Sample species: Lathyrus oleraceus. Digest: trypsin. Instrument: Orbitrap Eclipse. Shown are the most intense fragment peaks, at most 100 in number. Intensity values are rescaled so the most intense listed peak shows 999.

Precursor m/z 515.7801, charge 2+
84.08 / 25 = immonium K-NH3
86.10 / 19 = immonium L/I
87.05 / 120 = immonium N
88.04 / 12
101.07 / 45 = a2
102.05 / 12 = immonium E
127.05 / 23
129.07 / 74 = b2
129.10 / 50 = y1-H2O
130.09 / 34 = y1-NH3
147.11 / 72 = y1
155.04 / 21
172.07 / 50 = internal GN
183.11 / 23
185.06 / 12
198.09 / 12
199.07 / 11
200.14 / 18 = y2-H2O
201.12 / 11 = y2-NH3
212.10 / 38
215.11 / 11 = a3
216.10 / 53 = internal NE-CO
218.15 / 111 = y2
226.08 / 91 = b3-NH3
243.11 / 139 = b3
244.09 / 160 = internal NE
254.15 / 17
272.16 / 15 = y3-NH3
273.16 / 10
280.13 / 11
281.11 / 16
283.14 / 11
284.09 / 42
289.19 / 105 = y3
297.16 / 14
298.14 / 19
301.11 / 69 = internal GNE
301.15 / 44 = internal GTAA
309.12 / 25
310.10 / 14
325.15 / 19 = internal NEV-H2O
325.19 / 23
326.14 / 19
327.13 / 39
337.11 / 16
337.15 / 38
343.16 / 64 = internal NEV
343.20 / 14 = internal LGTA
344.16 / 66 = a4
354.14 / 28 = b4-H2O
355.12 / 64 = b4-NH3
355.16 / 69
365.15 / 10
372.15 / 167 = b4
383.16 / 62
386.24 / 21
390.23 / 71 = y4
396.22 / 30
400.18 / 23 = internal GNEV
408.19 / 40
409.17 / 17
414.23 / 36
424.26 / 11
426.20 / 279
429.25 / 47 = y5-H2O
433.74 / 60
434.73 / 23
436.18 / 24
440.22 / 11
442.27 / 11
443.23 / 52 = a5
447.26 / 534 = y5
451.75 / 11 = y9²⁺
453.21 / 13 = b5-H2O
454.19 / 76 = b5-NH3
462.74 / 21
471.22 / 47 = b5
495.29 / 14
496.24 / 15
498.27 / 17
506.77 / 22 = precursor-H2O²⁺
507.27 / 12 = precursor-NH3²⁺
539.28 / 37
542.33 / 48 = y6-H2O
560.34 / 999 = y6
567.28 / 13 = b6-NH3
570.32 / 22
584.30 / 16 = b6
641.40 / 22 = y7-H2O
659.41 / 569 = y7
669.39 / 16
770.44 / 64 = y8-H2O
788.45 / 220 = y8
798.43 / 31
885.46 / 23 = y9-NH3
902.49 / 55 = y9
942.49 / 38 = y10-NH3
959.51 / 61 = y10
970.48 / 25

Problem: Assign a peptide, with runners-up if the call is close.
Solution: AGNEVLGTAAK (prob. 99%)

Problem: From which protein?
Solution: RuBisCO large subunit-binding protein subunit beta, chloroplastic (KIW84_060500, A0A9D4W1M3, Pisum sativum), residues 358 to 368 (shared; other genes: 1).

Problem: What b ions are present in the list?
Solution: b2, b3, b4, b5 and b6.

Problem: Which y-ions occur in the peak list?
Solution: y1, y2, y3, y4, y5, y6, y7, y8, y9 and y10.